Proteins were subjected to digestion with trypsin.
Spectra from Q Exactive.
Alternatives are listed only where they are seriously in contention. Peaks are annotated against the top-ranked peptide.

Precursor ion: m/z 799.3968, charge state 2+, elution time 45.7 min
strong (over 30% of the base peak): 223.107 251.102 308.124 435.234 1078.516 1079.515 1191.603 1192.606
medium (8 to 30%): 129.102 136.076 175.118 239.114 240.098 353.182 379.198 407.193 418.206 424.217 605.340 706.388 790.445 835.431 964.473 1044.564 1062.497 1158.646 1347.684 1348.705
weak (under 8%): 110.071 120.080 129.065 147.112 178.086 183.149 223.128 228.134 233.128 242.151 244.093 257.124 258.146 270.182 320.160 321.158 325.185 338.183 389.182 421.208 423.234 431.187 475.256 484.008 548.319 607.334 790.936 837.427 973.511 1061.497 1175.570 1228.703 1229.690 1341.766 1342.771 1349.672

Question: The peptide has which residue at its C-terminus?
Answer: Residue: arginine (R).

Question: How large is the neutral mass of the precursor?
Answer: 1596.779 Da, which is the difference m/z − 1.00728 multiplied by 2.

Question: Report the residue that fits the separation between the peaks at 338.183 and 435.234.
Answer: Peak-to-peak difference 97.051; matches proline (P), residue mass 97.053.

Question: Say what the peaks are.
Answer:
| m/z | ion |
|---|---|
| 175.118 | y1 +R |
| 338.183 | y2 +Y |
| 435.234 | y3 +P |
| 548.319 | y4 +I |
| 605.340 | y5 +G |
| 706.388 | y6 +T |
| 835.431 | y7 +E |
| 964.473 | y8 +E |
| 1078.516 | y9 +N |
| 1191.603 | y10 +L |
| 1347.684 | y12 +GV |
| 251.102 | b2 +SY |
| 308.124 | b3 +G |
| 407.193 | b4 +V |
| 321.158 | y2-NH3 |
| 418.206 | y3-NH3 |
| 1061.497 | y9-NH3 |
| 389.182 | b4-H2O |
| 223.107 | a2 |
| 379.198 | a4 |
| 228.134 | internal LN |
| 244.093 | internal NE |
| 270.182 | internal GVL |
| 320.160 | internal YGV |
| 136.076 | immonium Y |
| 1062.497 | y9-NH3 isotope |
| 1079.515 | y9 isotope |
| 1192.606 | y10 isotope |

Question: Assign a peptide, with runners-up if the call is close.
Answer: SYGVLNEETGIPYR, near certain, 99%